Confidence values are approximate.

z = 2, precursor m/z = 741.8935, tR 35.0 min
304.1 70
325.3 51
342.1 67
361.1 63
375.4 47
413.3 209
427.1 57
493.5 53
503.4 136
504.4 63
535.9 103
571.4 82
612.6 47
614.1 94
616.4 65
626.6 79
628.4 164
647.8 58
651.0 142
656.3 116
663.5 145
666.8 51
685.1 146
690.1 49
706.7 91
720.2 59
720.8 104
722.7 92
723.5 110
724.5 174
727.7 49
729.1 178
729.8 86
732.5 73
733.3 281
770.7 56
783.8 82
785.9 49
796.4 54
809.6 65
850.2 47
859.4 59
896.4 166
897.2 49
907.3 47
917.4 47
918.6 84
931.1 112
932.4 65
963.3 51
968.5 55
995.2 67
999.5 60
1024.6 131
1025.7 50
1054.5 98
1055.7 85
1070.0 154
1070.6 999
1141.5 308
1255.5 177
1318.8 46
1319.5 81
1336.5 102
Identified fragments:
* 503.4 = y4
* 616.4 = y5 +I
* 1070.6 = y9
* 535.9 = y9^2
* 1141.5 = y10 +A
* 571.4 = y10^2
* 1255.5 = y11 +N
* 628.4 = y11^2
* 685.1 = y12^2 +L
* 342.1 = b3 +NLN
* 413.3 = b4 +A
* 1336.5 = b12
* 325.3 = b3-17
* 1318.8 = b12-18
* 1319.5 = b12-17
Leading candidate: NLNAPDEIIQDIK
How sure: confident, 99%
Modifications: none; Molecular formula: C64H107N17O23; Calculated monoisotopic mass: 1481.7726 Da; Matched intensity: 40%; Bond coverage: 7 of 12; Protein: alanine transaminase (alaA, A0A1F2PNF0); Location: 47-59; Observed mass: 1481.772 Da; Residues the ladder does not order: P5-I8, Q10-I12

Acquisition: Species listed for the study: Acetobacterium wieringae and Anaerotignum neopropionicum DSM 3847. Proteins were digested with trypsin. Instrument used: LTQ Orbitrap. Fragmentation used: CID. MS2 resolution: low (0.5 m/z tolerance).